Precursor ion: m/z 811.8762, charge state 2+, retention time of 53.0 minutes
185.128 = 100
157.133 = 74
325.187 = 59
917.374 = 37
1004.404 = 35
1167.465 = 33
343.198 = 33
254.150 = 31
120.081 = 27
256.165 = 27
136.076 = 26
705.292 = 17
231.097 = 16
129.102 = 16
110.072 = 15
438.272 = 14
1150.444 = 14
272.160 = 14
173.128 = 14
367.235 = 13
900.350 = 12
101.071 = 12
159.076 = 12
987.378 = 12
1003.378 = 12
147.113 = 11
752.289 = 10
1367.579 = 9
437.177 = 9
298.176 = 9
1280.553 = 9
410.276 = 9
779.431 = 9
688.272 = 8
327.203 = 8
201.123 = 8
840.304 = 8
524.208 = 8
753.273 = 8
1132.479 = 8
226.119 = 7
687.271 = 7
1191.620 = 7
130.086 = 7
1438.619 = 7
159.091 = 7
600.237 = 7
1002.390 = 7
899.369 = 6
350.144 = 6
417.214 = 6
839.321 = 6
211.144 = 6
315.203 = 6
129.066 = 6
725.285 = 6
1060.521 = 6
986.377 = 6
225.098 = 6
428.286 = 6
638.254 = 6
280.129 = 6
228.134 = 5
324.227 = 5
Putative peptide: ALASIYSPDHSSNNF (confidence 99%)
Modifications: none
Chemical formula: C71H103N19O25
Matched intensity: 73%
Bonds covered: 8 of 14
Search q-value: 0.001
Protein's organism: Homo sapiens
Order not fixed by the main ion series: A1-L2, P8-D9, H10-N13, N14-F15
Peak identities:
b2	185.13
a2	157.13
b4-H2O	325.19
y8	917.37
y9	1004.40
y10	1167.47
b4	343.20
internal-LAS-H2O	254.15
imm. F	120.08
b3	256.17
imm. Y	136.08
y6	705.29
imm. H	110.07
b5-H2O	438.27
y10-NH3	1150.44
internal-LAS	272.16
internal-SI-CO	173.13
y8-NH3	900.35
internal-AS	159.08
y9-NH3	987.38
y12	1367.58
internal-SPDH	437.18
y11	1280.55
y6-NH3	688.27
internal-SI	201.12
internal-PDHSS	524.21
y13	1438.62
y8-H2O	899.37
internal-PDH	350.14
a4	315.20
internal-HS	225.10
internal-PDHSSN	638.25
y2	280.13

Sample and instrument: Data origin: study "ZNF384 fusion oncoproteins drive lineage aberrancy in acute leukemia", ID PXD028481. Organism: Homo sapiens. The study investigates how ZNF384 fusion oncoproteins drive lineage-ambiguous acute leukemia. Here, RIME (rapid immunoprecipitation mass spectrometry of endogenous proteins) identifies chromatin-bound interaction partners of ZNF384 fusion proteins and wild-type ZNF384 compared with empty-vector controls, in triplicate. Enzyme: trypsin. How were the spectra acquired? On Q Exactive, using HCD.